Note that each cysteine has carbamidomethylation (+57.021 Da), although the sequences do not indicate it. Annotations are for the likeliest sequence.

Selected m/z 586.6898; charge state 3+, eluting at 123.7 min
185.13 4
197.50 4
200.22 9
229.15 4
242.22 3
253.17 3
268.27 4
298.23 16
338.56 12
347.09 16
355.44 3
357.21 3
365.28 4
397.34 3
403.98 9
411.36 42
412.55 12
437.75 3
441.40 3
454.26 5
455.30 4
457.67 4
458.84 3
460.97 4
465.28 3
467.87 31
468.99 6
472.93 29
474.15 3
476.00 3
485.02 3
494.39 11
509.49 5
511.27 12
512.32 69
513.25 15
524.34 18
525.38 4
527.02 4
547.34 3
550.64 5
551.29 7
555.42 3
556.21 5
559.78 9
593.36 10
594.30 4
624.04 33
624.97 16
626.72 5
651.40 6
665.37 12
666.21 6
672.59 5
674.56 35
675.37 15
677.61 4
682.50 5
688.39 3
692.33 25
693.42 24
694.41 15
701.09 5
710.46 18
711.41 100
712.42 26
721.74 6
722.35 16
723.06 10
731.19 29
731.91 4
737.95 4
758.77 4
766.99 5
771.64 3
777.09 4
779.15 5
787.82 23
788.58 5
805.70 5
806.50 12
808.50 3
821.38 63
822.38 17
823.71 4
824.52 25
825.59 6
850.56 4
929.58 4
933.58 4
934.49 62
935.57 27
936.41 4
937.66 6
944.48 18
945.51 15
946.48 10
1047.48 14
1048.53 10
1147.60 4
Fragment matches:
185.13,y1
298.23,y2
512.32,y4
711.41,y6
824.52,y7
937.66,y8
365.28,b3
593.36,b5
692.33,b6
821.38,b7
934.49,b8
467.87,b8++
1047.48,b9
524.34,b9++
624.04,b11++
674.56,b12++
731.19,b13++
787.82,b14++
806.50,y7-H2O
665.37,b12-H2O++
411.36,y3 or b7++
494.39,y4-H2O or b4
722.35,b13-NH3++ or b13-H2O++
513.25,y4 isotope
594.30,b5 isotope
712.42,y6 isotope
822.38,b7 isotope
825.59,y7 isotope
935.57,b8 isotope
1048.53,b9 isotope
Interpretation: K[+8.0142]EVEVVEIIQATIIR[+10.0083]
How sure: 99%
Also possible: none found
PTMs: a heavy SILAC label on K1 and a heavy SILAC label on R15 | Calculated monoisotopic mass: 1757.0418 Da | Mass error: +3.3 ppm | Share of listed intensity explained: 62% | Backbone bonds with an ion: 10 of 14 | From protein: Major vault protein (MVP, Q14764) | Residues: 155-169 | Species: Homo sapiens

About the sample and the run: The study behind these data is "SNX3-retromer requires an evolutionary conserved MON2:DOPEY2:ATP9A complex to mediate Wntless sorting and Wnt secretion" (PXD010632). The sample material stems from Homo sapiens. Sample conditions: strain: RPE-1; material: cell lysate; extract: GFP nanotrap immunoprecipitation; silac channels: GFP (light), GFP-SNX3 (medium), GFP-SNX12 (heavy). Cleavage enzyme: trypsin. For these measurements the instrument was LTQ Orbitrap Velos and fragmentation was done by CID. MS2 resolution: low (0.5 m/z tolerance).